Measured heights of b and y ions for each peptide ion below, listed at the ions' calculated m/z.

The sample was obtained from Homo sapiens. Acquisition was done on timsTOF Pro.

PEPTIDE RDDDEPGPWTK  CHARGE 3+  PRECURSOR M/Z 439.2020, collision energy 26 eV
248.160 <53.1> <y2>
266.150 <58.7> <y4^2+>
272.135 <31.9> <b2>
343.187 <70.0> <y6^2+>
387.162 <36.9> <b3>
393.157 <58.1> <b7^2+>
434.240 <30.0> <y3>
502.189 <75.6> <b4>
531.293 <45.0> <y4>
585.247 <100.0> <b10^2+>
588.314 <36.9> <y5>
631.232 <55.6> <b5>
685.367 <83.7> <y6>
785.306 <14.4> <b7>
814.409 <6.2> <y7>

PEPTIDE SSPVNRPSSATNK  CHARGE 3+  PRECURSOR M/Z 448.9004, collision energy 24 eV
261.156 <28.6> <y2>
362.203 <33.1> <y3>
369.698 <60.4> <b7^2+>
433.241 <31.8> <y4>
487.754 <100.0> <y9^2+>
520.273 <39.6> <y5>
537.289 <63.0> <y10^2+>
585.815 <55.9> <y11^2+>
641.337 <83.8> <b6>
704.357 <13.6> <y7>
738.389 <35.7> <b7>
1073.570 <44.8> <y10>

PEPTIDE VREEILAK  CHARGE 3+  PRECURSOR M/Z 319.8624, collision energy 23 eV
218.150 <38.5> <y2>
256.177 <56.5> <b2>
331.234 <100.0> <y3>
385.219 <60.3> <b3>
514.262 <77.6> <b4>
627.346 <51.6> <b5>
702.403 <31.7> <y6>

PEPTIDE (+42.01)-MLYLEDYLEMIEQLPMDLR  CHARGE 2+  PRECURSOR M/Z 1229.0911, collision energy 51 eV
287.142 <45.4> <b2>
288.203 <52.6> <y2>
450.206 <96.6> <b3>
534.270 <20.3> <y4>
563.290 <39.6> <b4>
631.323 <100.0> <y5>
692.332 <32.9> <b5>
744.407 <30.4> <y6>
807.359 <9.2> <b6>
872.466 <23.2> <y7>
970.423 <73.9> <b7>
1001.508 <37.7> <y8>
1083.507 <17.4> <b8>
1114.593 <34.8> <y9>
1212.549 <17.9> <b9>

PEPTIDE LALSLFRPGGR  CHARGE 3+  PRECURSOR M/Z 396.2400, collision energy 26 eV
345.196 <50.5> <y6^2+>
386.215 <49.5> <y4>
401.738 <49.5> <y7^2+>
445.254 <100.0> <y8^2+>
501.796 <59.7> <y9^2+>
537.314 <46.9> <y10^2+>
645.397 <60.2> <b6>

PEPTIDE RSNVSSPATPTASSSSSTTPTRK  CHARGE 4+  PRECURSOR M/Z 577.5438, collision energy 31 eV
358.183 <10.3> <b3>
404.262 <90.5> <y3>
450.730 <81.0> <b9^2+>
499.257 <77.0> <b10^2+>
501.314 <50.8> <y4>
526.273 <34.9> <y10^2+>
544.284 <16.7> <b5>
585.299 <62.7> <b12^2+>
602.362 <46.8> <y5>
605.307 <100.0> <y12^2+>
631.316 <59.5> <b6>
703.410 <23.8> <y6>
704.357 <73.8> <y14^2+>
728.369 <20.6> <b7>
790.442 <48.4> <y7>
799.406 <30.2> <b8>
853.403 <86.5> <b18^2+>
877.474 <46.0> <y8>
882.442 <44.4> <y18^2+>
900.453 <42.1> <b9>
964.506 <58.7> <y9>
975.492 <8.7> <y20^2+>
1051.538 <15.9> <y10>
1138.570 <42.8> <y11>
1209.607 <55.6> <y12>
1310.655 <34.1> <y13>

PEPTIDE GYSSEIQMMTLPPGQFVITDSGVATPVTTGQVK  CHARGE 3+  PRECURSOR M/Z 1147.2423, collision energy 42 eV
246.181 <35.4> <y2>
374.240 <39.4> <y3>
415.243 <19.2> <y8^2+>
431.261 <88.9> <y4>
501.285 <46.0> <y10^2+>
524.199 <47.5> <b5>
532.309 <38.4> <y5>
579.330 <34.8> <y12^2+>
633.357 <92.9> <y6>
637.283 <49.5> <b6>
730.883 <37.9> <y15^2+>
732.425 <21.2> <y7>
765.341 <21.2> <b7>
787.425 <30.8> <y16^2+>
829.478 <87.4> <y8>
896.382 <21.2> <b8>
910.494 <34.8> <y18^2+>
930.525 <65.1> <y9>
1001.563 <53.0> <y10>
1027.422 <26.3> <b9>
1051.560 <38.4> <y21^2+>
1100.086 <100.0> <y22^2+>
1100.631 <27.8> <y11>
1128.470 <61.6> <b10>
1156.628 <29.3> <y23^2+>
1157.652 <25.2> <y12>
1241.554 <69.2> <b11>
1244.684 <16.2> <y13>
1359.711 <14.1> <y14>
1460.759 <18.2> <y15>

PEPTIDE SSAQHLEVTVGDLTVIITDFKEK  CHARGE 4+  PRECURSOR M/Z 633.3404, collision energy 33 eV
511.226 <57.1> <b5>
551.319 <52.6> <y4>
597.342 <100.0> <y10^2+>
624.310 <51.1> <b6>
666.346 <30.1> <y5>
753.353 <69.2> <b7>
767.393 <73.7> <y6>
769.396 <51.1> <b15^2+>
852.421 <56.4> <b8>
953.469 <35.3> <b9>